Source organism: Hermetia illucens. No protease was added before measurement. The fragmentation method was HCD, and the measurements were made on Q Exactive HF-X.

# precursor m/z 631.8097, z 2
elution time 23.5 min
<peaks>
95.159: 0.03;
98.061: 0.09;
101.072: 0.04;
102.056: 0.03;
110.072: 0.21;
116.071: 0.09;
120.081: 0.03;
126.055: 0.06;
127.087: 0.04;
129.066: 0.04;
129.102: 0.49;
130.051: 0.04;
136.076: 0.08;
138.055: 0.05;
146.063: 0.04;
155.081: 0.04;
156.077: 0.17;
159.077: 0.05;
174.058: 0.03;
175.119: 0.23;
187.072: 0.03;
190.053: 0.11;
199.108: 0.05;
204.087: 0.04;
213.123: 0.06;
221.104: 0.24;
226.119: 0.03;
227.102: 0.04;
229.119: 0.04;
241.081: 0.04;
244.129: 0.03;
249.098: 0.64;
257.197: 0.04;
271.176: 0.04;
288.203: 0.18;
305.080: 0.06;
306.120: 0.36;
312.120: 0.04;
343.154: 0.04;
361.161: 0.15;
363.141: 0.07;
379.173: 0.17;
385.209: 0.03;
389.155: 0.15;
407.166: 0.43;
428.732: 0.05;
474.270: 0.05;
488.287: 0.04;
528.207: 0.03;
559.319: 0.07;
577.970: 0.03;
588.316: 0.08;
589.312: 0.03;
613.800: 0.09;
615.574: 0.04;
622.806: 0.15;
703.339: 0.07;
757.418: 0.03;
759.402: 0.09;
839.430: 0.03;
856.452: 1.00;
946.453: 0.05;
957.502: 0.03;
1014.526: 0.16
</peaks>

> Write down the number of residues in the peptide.
12 residues.

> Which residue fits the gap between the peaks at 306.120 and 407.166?
It works out to 101.046, which fits threonine (T) (residue mass 101.048).

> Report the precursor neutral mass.
Neutral mass = 2 × (m/z − 1.00728) = 1261.605 Da.

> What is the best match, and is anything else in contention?
- [Gln->pyro-Glu]-QHGTPEAAAEIR: 99%

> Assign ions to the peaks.
Imm-Q = 101.07, Imm-E = 102.06, Imm-H = 110.07, internal-GT = 159.08, y1 = 175.12, internal-TP = 199.11, a2 = 221.10, internal-PE = 227.10, b2 = 249.10, y2-NH3 = 271.18, y2 = 288.20, b3 = 306.12, a4 = 379.17, internal-AAEI = 385.21, b4-H2O = 389.16, b4 = 407.17, y8^2+ = 428.73, y4 = 488.29, y5 = 559.32, precursor-H2O^2+ = 622.81, y7 = 759.40, y8-NH3 = 839.43, y8 = 856.45, y9 = 957.50, y10 = 1014.53